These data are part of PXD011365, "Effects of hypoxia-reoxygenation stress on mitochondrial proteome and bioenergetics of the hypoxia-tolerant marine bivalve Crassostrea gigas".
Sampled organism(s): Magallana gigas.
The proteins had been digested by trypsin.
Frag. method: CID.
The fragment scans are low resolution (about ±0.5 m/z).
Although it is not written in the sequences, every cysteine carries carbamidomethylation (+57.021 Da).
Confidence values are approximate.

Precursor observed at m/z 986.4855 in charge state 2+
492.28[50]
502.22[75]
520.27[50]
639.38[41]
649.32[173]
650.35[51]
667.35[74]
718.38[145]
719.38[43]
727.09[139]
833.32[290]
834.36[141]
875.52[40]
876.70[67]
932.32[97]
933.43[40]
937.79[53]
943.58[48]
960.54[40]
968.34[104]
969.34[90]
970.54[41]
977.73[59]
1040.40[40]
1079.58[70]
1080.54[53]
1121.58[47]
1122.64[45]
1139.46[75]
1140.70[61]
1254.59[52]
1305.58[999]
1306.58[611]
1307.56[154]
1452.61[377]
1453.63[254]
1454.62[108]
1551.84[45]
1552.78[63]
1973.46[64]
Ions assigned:
  718.38 y6
  833.32 y7
  932.32 y8
  1079.58 y9
  1305.58 y11
  1452.61 y12
  727.09 y12^2+
  1551.84 y13
  876.70 y15^2+
  520.27 b5
  667.35 b6
  1040.40 b9
  1139.46 b10
  1254.59 b11
  502.22 b5-H2O
  649.32 b6-H2O
  875.52 b8-H2O
  1121.58 b10-H2O
  492.28 a5
  639.38 a6
  650.35 b6-H2O M+1
  719.38 y6 M+1
  834.36 y7 M+1
  933.43 y8 M+1
  1080.54 y9 M+1
  1306.58 y11 M+1
  1453.63 y12 M+1
Likeliest peptide: YGSIVFPEFVN(deam)GVNCLR
Probability correct: 0.98
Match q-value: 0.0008
Neutral mass: 1970.956 Da